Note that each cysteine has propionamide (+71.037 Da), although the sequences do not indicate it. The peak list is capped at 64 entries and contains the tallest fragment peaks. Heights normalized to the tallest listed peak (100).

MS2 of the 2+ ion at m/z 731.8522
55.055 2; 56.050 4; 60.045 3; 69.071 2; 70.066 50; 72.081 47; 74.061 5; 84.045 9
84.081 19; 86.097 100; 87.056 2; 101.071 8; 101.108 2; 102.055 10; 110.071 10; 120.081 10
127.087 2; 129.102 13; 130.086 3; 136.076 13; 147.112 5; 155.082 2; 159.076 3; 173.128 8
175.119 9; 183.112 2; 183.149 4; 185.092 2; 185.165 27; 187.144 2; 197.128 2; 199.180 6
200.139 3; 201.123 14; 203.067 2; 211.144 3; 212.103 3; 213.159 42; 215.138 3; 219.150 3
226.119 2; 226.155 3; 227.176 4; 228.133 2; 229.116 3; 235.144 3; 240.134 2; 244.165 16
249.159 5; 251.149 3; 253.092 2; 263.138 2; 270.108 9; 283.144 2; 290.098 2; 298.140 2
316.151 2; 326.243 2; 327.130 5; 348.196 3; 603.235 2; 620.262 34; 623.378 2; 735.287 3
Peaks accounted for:
mz,ion
175.119,y1
620.262,y4
735.287,y5
213.159,b2
326.243,b3
603.235,y4-NH3
185.165,a2
173.128,internal IS-CO
183.112,internal IS-H2O
199.180,internal LI-CO
201.123,internal IS
203.067,internal SD
227.176,internal LI
229.116,internal LD
290.098,internal SDS
298.140,internal ISD-H2O
316.151,internal ISD
60.045,immonium S
70.066,immonium P
72.081,immonium V
86.097,immonium L/I
ID: VLISDSLDPCCR (confidence 0.90)
Modifications: only the fixed ones
Calculated monoisotopic mass: 1461.6956 Da
Error: -3.9 ppm
Explained intensity: 63%
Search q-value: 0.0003
Protein: D-3-phosphoglycerate dehydrogenase (PHGDH, O43175)
Position in protein: 9-20
Precursor neutral mass: 1461.690 Da

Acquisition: The sample was sourced from Homo sapiens. Protease used: trypsin. The mass spectrometer used was Q Exactive HF, with HCD as the fragmentation method.